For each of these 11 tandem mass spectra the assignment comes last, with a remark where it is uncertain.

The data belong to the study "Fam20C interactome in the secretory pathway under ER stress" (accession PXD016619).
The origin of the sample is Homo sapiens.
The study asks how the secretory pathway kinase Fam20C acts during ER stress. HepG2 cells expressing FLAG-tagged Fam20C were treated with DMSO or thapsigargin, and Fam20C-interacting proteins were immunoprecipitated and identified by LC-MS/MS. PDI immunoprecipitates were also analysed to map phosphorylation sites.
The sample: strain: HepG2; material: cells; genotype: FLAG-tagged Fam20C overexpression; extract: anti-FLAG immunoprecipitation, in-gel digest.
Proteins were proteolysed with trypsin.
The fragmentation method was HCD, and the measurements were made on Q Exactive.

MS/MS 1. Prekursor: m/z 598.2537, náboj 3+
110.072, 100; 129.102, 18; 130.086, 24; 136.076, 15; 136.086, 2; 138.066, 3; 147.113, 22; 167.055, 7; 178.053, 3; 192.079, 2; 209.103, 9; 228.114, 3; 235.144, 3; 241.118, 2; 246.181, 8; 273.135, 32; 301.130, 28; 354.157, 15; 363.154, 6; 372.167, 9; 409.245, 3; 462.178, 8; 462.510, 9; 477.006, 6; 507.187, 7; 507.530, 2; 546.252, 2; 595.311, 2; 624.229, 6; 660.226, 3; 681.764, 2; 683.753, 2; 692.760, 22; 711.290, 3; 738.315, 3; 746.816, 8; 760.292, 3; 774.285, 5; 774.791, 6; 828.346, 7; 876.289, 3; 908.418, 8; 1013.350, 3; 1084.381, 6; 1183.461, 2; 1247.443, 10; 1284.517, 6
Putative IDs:
1) HYAHTDC[Carbamidomethyl]PGHADYVK and a sodium ion in place of a proton (+21.982 Da), position not fixed by the fragments [90%]
Interpreted peaks:
110.072, 100 [immonium H]; 129.102, 18 [y1-H2O]; 130.086, 24 [y1-NH3]; 136.076, 15 [immonium Y]; 136.086, 2 [none]; 138.066, 3 [none]; 147.113, 22 [y1]; 167.055, 7 [none]; 178.053, 3 [none]; 192.079, 2 [none]; 209.103, 9 [AH internal]; 228.114, 3 [none]; 235.144, 3 [none]; 241.118, 2 [none]; 246.181, 8 [y2]; 273.135, 32 [a2]; 301.130, 28 [b2]; 354.157, 15 [b3-H2O]; 363.154, 6 [b6^2]; 372.167, 9 [b3]; 409.245, 3 [y3]; 462.178, 8 [none]; 462.510, 9 [none]; 477.006, 6 [none]; 507.187, 7 [none]; 507.530, 2 [none]; 546.252, 2 [y4]; 595.311, 2 [none]; 624.229, 6 [none]; 660.226, 3 [none]; 681.764, 2 [none]; 683.753, 2 [b12-H2O^2]; 692.760, 22 [b12^2]; 711.290, 3 [y12^2]; 738.315, 3 [none]; 746.816, 8 [y13^2]; 760.292, 3 [none]; 774.285, 5 [b13^2]; 774.791, 6 [b13^2 isotope]; 828.346, 7 [y14^2]; 876.289, 3 [none]; 908.418, 8 [y8]; 1013.350, 3 [none]; 1084.381, 6 [none]; 1183.461, 2 [none]; 1247.443, 10 [none]; 1284.517, 6 [y11]

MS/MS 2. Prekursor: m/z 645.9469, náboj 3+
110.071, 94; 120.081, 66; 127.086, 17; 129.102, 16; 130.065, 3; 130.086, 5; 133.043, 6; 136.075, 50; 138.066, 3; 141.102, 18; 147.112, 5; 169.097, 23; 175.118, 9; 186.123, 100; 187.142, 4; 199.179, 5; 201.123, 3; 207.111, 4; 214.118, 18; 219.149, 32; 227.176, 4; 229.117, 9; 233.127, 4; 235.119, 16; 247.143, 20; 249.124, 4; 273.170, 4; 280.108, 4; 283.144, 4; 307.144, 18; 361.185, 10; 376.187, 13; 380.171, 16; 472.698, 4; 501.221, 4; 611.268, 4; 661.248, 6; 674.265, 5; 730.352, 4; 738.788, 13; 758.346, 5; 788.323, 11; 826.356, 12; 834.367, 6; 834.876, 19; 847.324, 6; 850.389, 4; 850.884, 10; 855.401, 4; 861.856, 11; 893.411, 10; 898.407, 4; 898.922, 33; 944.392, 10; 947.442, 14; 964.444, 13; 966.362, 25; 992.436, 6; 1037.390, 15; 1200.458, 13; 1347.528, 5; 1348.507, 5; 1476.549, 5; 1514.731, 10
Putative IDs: no confident match

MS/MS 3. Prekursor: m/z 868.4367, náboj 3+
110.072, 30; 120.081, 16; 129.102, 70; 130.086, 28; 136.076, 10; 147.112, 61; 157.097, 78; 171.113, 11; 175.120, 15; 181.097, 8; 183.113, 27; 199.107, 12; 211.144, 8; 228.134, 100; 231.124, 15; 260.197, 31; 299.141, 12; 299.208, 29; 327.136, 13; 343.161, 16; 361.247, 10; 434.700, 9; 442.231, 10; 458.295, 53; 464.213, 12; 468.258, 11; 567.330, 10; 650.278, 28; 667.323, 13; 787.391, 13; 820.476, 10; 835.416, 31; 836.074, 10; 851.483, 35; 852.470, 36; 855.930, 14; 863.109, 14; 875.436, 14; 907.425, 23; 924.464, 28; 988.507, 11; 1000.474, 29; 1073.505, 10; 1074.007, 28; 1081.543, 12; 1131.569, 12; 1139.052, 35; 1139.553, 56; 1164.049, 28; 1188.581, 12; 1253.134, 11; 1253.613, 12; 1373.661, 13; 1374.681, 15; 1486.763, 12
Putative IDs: not identified

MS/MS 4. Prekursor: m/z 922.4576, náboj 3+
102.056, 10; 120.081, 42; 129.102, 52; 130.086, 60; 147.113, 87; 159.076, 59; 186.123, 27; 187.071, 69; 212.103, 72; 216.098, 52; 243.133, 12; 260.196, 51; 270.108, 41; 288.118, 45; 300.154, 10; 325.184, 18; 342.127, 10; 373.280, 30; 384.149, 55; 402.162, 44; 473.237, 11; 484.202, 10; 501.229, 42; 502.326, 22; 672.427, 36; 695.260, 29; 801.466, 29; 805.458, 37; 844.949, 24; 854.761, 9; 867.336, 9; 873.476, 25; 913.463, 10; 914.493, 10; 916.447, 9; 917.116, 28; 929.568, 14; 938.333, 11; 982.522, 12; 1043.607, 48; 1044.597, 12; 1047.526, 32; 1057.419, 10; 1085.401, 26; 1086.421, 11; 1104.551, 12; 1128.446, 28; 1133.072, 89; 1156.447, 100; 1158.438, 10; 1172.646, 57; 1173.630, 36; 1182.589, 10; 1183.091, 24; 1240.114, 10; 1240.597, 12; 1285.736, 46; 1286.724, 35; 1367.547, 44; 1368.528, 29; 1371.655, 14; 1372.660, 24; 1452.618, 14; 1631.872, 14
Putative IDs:
1) DATNVGDEGGFAPNILENKEGLELLK and a sodium ion in place of a proton (+21.982 Da), position not fixed by the fragments [90%]
Interpreted peaks:
102.056, 10 [immonium E]; 120.081, 42 [immonium F]; 129.102, 52 [y1-H2O]; 130.086, 60 [y1-NH3]; 147.113, 87 [y1]; 159.076, 59 [a2]; 186.123, 27 [none]; 187.071, 69 [b2]; 212.103, 72 [PN internal]; 216.098, 52 [TN internal]; 243.133, 12 [LE internal]; 260.196, 51 [y2]; 270.108, 41 [b3-H2O]; 288.118, 45 [b3]; 300.154, 10 [EGL internal]; 325.184, 18 [PNI internal]; 342.127, 10 [none]; 373.280, 30 [y3]; 384.149, 55 [b4-H2O]; 402.162, 44 [b4]; 473.237, 11 [a5]; 484.202, 10 [b5-NH3]; 501.229, 42 [b5]; 502.326, 22 [y4]; 672.427, 36 [y6]; 695.260, 29 [none]; 801.466, 29 [y7]; 805.458, 37 [y14^2]; 844.949, 24 [none]; 854.761, 9 [none]; 867.336, 9 [none]; 873.476, 25 [none]; 913.463, 10 [none]; 914.493, 10 [none]; 916.447, 9 [precursor-H2O^3]; 917.116, 28 [none]; 929.568, 14 [y8]; 938.333, 11 [b10]; 982.522, 12 [none]; 1043.607, 48 [y9]; 1044.597, 12 [none]; 1047.526, 32 [none]; 1057.419, 10 [a11]; 1085.401, 26 [b11]; 1086.421, 11 [none]; 1104.551, 12 [y20^2]; 1128.446, 28 [a12]; 1133.072, 89 [y21^2]; 1156.447, 100 [b12]; 1158.438, 10 [none]; 1172.646, 57 [y10]; 1173.630, 36 [none]; 1182.589, 10 [y22^2]; 1183.091, 24 [y22^2 isotope]; 1240.114, 10 [none]; 1240.597, 12 [none]; 1285.736, 46 [y11]; 1286.724, 35 [none]; 1367.547, 44 [b14]; 1368.528, 29 [none]; 1371.655, 14 [none]; 1372.660, 24 [none]; 1452.618, 14 [none]; 1631.872, 14 [none]

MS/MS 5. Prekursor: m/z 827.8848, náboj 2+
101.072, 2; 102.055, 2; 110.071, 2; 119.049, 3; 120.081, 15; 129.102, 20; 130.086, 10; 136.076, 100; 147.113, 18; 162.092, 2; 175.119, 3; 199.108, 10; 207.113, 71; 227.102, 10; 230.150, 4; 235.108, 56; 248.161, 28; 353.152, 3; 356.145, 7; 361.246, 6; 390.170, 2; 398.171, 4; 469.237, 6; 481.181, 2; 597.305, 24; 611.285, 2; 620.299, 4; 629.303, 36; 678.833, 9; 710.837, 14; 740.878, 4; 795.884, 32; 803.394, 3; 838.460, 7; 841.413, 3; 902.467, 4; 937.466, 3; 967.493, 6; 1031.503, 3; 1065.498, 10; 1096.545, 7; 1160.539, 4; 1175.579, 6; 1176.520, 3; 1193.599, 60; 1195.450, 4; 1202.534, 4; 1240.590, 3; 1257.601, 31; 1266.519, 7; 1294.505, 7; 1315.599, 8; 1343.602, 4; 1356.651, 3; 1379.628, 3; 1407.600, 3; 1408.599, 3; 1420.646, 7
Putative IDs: none found

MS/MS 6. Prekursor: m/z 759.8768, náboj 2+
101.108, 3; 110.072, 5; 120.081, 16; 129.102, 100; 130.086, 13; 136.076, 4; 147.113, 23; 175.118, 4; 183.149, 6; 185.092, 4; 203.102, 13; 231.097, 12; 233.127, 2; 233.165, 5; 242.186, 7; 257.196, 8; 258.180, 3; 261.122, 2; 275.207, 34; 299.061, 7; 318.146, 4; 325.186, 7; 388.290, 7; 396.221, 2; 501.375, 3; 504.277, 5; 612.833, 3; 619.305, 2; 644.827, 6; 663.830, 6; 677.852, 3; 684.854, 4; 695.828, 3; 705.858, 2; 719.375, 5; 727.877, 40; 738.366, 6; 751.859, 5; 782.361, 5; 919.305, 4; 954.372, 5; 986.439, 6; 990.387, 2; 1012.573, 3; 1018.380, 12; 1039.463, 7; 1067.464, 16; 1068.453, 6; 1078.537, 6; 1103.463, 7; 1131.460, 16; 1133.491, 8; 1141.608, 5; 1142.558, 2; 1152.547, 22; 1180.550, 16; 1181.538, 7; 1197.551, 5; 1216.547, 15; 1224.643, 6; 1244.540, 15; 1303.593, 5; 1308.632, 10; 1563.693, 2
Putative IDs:
1) TEM[Oxidation]ENEFVLIKK with a sodium ion in place of a proton (+21.982 Da) (unlocalised) [90%]
Interpreted peaks:
101.108, 3 [immonium K]; 110.072, 5 [none]; 120.081, 16 [immonium F]; 129.102, 100 [y1-H2O]; 130.086, 13 [y1-NH3]; 136.076, 4 [none]; 147.113, 23 [y1]; 175.118, 4 [none]; 183.149, 6 [none]; 185.092, 4 [none]; 203.102, 13 [a2]; 231.097, 12 [b2]; 233.127, 2 [none]; 233.165, 5 [none]; 242.186, 7 [none]; 257.196, 8 [y2-H2O]; 258.180, 3 [y2-NH3]; 261.122, 2 [none]; 275.207, 34 [y2]; 299.061, 7 [none]; 318.146, 4 [none]; 325.186, 7 [none]; 388.290, 7 [y3]; 396.221, 2 [none]; 501.375, 3 [y4]; 504.277, 5 [none]; 612.833, 3 [y10-CH4SO^2]; 619.305, 2 [none]; 644.827, 6 [y10^2]; 663.830, 6 [none]; 677.852, 3 [none]; 684.854, 4 [none]; 695.828, 3 [none]; 705.858, 2 [none]; 719.375, 5 [none]; 727.877, 40 [precursor-CH4SO^2]; 738.366, 6 [none]; 751.859, 5 [none]; 782.361, 5 [none]; 919.305, 4 [b7]; 954.372, 5 [b8-CH4SO]; 986.439, 6 [none]; 990.387, 2 [a8]; 1012.573, 3 [y8]; 1018.380, 12 [b8]; 1039.463, 7 [none]; 1067.464, 16 [b9-CH4SO]; 1068.453, 6 [none]; 1078.537, 6 [none]; 1103.463, 7 [a9]; 1131.460, 16 [b9]; 1133.491, 8 [none]; 1141.608, 5 [y9]; 1142.558, 2 [none]; 1152.547, 22 [none]; 1180.550, 16 [b10-CH4SO]; 1181.538, 7 [none]; 1197.551, 5 [none]; 1216.547, 15 [a10]; 1224.643, 6 [none]; 1244.540, 15 [b10]; 1303.593, 5 [none]; 1308.632, 10 [b11-CH4SO]; 1563.693, 2 [none]

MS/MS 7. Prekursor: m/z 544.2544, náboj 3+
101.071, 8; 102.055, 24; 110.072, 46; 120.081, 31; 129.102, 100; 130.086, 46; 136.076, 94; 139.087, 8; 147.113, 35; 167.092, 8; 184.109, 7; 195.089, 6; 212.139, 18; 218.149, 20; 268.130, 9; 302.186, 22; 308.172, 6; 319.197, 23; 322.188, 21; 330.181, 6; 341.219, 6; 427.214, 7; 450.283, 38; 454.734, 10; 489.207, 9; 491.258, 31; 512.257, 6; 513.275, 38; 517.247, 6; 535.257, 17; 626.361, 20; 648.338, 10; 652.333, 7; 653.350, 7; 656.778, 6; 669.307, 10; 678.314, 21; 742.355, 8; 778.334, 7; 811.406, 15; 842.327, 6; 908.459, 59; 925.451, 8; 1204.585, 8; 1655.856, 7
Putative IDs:
1) M[Oxidation]KETAENYLGHTAK with a sodium ion in place of a proton (+21.982 Da) (unlocalised) [90%]
Interpreted peaks:
101.071, 8 [none]; 102.055, 24 [immonium E]; 110.072, 46 [immonium H]; 120.081, 31 [none]; 129.102, 100 [y1-H2O]; 130.086, 46 [y1-NH3]; 136.076, 94 [immonium Y]; 139.087, 8 [none]; 147.113, 35 [y1]; 167.092, 8 [GH-CO internal]; 184.109, 7 [none]; 195.089, 6 [GH internal]; 212.139, 18 [b2-CH4SO]; 218.149, 20 [y2]; 268.130, 9 [none]; 302.186, 22 [none]; 308.172, 6 [LGH internal]; 319.197, 23 [y3]; 322.188, 21 [none]; 330.181, 6 [none]; 341.219, 6 [none]; 427.214, 7 [none]; 450.283, 38 [none]; 454.734, 10 [none]; 489.207, 9 [none]; 491.258, 31 [none]; 512.257, 6 [none]; 513.275, 38 [y5]; 517.247, 6 [none]; 535.257, 17 [none]; 626.361, 20 [y6]; 648.338, 10 [none]; 652.333, 7 [none]; 653.350, 7 [none]; 656.778, 6 [b11^2]; 669.307, 10 [y12-H2O^2]; 678.314, 21 [y12^2]; 742.355, 8 [y13^2]; 778.334, 7 [b7-CH4SO]; 811.406, 15 [none]; 842.327, 6 [b7]; 908.459, 59 [none]; 925.451, 8 [none]; 1204.585, 8 [y11]; 1655.856, 7 [none]

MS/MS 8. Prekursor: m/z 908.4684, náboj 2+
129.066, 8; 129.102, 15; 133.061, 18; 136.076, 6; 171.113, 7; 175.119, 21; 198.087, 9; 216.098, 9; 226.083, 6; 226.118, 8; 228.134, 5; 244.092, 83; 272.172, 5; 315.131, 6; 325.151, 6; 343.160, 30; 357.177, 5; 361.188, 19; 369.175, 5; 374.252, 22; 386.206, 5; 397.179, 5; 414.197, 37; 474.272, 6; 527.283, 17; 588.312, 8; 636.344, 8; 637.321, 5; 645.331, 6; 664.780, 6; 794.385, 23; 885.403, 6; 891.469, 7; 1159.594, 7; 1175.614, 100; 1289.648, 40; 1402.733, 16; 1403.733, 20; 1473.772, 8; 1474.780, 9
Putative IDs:
1) N[Deamidated]QVALNPQNTVFDAKR [50%]
2) NQ[Deamidated]VALNPQNTVFDAKR [50%]
Same sequence; the site is what is uncertain.
Interpreted peaks for the first candidate:
129.066, 8 [none]; 129.102, 15 [none]; 133.061, 18 [none]; 136.076, 6 [none]; 171.113, 7 [VA internal]; 175.119, 21 [y1]; 198.087, 9 [none]; 216.098, 9 [a2]; 226.083, 6 [b2-H2O]; 226.118, 8 [PQ internal]; 228.134, 5 [QV internal]; 244.092, 83 [b2]; 272.172, 5 [none]; 315.131, 6 [none]; 325.151, 6 [b3-H2O]; 343.160, 30 [b3]; 357.177, 5 [none]; 361.188, 19 [none]; 369.175, 5 [none]; 374.252, 22 [y3]; 386.206, 5 [a4]; 397.179, 5 [none]; 414.197, 37 [b4]; 474.272, 6 [none]; 527.283, 17 [b5]; 588.312, 8 [y10^2]; 636.344, 8 [y5]; 637.321, 5 [none]; 645.331, 6 [y11^2]; 664.780, 6 [none]; 794.385, 23 [none]; 885.403, 6 [none]; 891.469, 7 [none]; 1159.594, 7 [none]; 1175.614, 100 [y10]; 1289.648, 40 [y11]; 1402.733, 16 [y12]; 1403.733, 20 [y12 isotope]; 1473.772, 8 [y13]; 1474.780, 9 [y13 isotope]

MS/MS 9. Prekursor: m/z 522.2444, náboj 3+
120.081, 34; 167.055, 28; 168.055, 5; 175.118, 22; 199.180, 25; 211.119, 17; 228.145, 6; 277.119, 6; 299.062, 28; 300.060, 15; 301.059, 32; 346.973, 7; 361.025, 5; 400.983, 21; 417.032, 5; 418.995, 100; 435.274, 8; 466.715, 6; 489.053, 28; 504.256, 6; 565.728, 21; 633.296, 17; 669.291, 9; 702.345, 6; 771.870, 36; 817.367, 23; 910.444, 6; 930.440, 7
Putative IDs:
1) ARFEELC[Carbamidomethyl]SDLFR plus a sodium ion in place of a proton (+21.982 Da), site not determined [40%]
Interpreted peaks:
120.081, 34 [immonium F]; 167.055, 28 [none]; 168.055, 5 [none]; 175.118, 22 [y1]; 199.180, 25 [none]; 211.119, 17 [b2-NH3]; 228.145, 6 [b2]; 277.119, 6 [none]; 299.062, 28 [none]; 300.060, 15 [none]; 301.059, 32 [none]; 346.973, 7 [none]; 361.025, 5 [none]; 400.983, 21 [none]; 417.032, 5 [none]; 418.995, 100 [none]; 435.274, 8 [y3]; 466.715, 6 [y7^2]; 489.053, 28 [none]; 504.256, 6 [b4]; 565.728, 21 [b9^2]; 633.296, 17 [b5]; 669.291, 9 [y10^2]; 702.345, 6 [none]; 771.870, 36 [none]; 817.367, 23 [none]; 910.444, 6 [none]; 930.440, 7 [none]

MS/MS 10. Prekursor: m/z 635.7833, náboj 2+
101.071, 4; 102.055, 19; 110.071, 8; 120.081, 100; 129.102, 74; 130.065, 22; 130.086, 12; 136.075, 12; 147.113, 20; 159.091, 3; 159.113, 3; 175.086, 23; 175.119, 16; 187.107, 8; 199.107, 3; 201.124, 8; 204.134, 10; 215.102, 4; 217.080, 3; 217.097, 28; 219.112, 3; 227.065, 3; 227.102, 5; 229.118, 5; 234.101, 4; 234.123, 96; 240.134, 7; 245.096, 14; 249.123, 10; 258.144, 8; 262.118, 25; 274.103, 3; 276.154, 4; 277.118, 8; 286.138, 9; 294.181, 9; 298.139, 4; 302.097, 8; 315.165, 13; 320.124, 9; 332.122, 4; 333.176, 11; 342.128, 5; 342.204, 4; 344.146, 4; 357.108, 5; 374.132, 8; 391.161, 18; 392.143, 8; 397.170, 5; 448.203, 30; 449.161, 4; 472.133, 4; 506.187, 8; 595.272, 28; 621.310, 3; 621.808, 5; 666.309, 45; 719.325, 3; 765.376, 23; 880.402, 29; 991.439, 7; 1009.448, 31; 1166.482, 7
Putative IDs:
1) NFEDVAFDE[Carbamidomethyl]K [55%]
2) NFEDVAFD[Carbamidomethyl]EK [20%]
Same sequence; the site is what is uncertain.
Interpreted peaks for the first candidate:
101.071, 4 [none]; 102.055, 19 [immonium E]; 110.071, 8 [none]; 120.081, 100 [immonium F]; 129.102, 74 [y1-H2O]; 130.065, 22 [none]; 130.086, 12 [y1-NH3]; 136.075, 12 [none]; 147.113, 20 [y1]; 159.091, 3 [none]; 159.113, 3 [none]; 175.086, 23 [none]; 175.119, 16 [none]; 187.107, 8 [DV-CO internal]; 199.107, 3 [none]; 201.124, 8 [none]; 204.134, 10 [none]; 215.102, 4 [DV internal]; 217.080, 3 [none]; 217.097, 28 [none]; 219.112, 3 [AF internal]; 227.065, 3 [none]; 227.102, 5 [none]; 229.118, 5 [none]; 234.101, 4 [none]; 234.123, 96 [a2]; 240.134, 7 [none]; 245.096, 14 [none]; 249.123, 10 [FE-CO internal]; 258.144, 8 [none]; 262.118, 25 [b2]; 274.103, 3 [DE[Carbamidomethyl]-CO internal]; 276.154, 4 [none]; 277.118, 8 [FE internal]; 286.138, 9 [DVA internal]; 294.181, 9 [none]; 298.139, 4 [none]; 302.097, 8 [DE[Carbamidomethyl] internal]; 315.165, 13 [y2-H2O]; 320.124, 9 [none]; 332.122, 4 [none]; 333.176, 11 [y2]; 342.128, 5 [none]; 342.204, 4 [none]; 344.146, 4 [EDV internal]; 357.108, 5 [none]; 374.132, 8 [b3-NH3]; 391.161, 18 [b3]; 392.143, 8 [FED internal]; 397.170, 5 [none]; 448.203, 30 [y3]; 449.161, 4 [none]; 472.133, 4 [none]; 506.187, 8 [b4]; 595.272, 28 [y4]; 621.310, 3 [none]; 621.808, 5 [none]; 666.309, 45 [y5]; 719.325, 3 [none]; 765.376, 23 [y6]; 880.402, 29 [y7]; 991.439, 7 [y8-H2O]; 1009.448, 31 [y8]; 1166.482, 7 [none]

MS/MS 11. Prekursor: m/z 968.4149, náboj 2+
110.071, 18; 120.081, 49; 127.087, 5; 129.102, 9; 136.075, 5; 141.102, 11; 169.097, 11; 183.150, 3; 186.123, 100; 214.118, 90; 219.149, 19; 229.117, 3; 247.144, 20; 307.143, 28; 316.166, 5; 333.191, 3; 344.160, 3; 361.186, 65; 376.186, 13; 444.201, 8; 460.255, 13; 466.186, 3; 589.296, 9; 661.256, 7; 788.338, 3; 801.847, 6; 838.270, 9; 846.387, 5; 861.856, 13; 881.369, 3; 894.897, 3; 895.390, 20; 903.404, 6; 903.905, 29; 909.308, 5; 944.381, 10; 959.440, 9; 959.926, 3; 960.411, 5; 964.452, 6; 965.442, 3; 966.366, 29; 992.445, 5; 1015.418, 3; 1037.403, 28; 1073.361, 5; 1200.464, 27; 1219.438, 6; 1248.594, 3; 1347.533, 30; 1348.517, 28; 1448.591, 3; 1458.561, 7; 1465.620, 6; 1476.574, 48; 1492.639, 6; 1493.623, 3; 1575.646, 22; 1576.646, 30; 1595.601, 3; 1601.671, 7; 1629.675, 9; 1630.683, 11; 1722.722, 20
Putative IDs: unidentified